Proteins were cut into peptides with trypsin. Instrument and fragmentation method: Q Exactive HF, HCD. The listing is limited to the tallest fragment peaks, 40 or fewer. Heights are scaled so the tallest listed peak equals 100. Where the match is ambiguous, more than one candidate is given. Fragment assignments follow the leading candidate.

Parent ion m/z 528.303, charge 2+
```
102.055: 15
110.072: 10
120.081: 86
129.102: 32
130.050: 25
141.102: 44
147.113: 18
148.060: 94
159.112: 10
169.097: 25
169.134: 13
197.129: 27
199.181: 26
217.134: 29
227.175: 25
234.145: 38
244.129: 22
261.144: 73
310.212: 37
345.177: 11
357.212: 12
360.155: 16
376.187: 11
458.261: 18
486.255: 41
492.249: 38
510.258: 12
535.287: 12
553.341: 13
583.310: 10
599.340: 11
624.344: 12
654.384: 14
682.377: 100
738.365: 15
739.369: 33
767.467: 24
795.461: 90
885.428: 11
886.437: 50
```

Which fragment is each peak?
148.060 y1, 261.144 y2, 244.129 b2, 486.255 b4, 583.310 b5, 682.377 b6, 795.461 b7, 130.050 y1-H2O, 345.177 a3, 458.261 a4, 654.384 a6, 767.467 a7, 310.212 internal-IPV, 102.055 E immonium

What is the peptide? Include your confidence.
KDEIPVLLE
Match confidence: firm

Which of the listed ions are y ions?
y1 and y2.